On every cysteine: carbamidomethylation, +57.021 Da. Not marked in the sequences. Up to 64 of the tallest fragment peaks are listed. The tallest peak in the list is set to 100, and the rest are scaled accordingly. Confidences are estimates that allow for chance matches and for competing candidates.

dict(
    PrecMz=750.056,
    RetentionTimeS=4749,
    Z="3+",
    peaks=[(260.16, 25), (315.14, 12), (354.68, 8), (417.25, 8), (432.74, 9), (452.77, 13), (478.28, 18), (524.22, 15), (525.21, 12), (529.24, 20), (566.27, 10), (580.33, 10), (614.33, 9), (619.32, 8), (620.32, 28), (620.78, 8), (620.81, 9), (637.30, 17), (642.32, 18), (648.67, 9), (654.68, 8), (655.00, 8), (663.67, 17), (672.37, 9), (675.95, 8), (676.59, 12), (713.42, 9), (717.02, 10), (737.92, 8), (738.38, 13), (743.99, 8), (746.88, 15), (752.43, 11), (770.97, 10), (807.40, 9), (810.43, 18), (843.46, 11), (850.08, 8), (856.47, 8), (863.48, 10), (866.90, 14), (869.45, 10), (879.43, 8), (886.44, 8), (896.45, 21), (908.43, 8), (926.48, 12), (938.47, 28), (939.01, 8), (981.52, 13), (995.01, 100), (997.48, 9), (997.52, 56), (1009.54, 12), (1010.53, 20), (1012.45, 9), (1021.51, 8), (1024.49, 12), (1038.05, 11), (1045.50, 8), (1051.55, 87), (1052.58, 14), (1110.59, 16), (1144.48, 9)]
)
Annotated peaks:
* 260.16 = y2+
* 738.38 = y6+
* 896.45 = y8+
* 1009.54 = y9+
* 529.24 = b4+
* 642.32 = b5+
* 869.45 = b7+
* 926.48 = b8+
* 997.52 = b9+
* 1110.59 = b10+
* 620.32 = b11++
* 938.47 = b17++
* 995.01 = b18++
* 1051.55 = b19++
* 879.43 = y8-NH3+
* 746.88 = b14-H2O++
* 614.33 = a5+
Matches:
  DYIHINIGALELSANHNILQ [99%]
Calculated mass: 2247.1648 Da
Explained intensity: 49%
Bond coverage: 12 of 19
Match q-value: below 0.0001
Protein match: Probable ATP-dependent RNA helicase DDX5 (DDX5, P17844)
Protein positions: 296-315
Neutral mass: 2247.146 Da
Residues the ladder does not order: D1-H4, N6-I7, S13-A14, N15-N17

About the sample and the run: Derived from Homo sapiens. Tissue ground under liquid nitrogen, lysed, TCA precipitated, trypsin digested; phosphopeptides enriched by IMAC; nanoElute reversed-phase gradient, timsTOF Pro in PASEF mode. Sample conditions: material: esophagogastric junction tissue. enzyme=trypsin.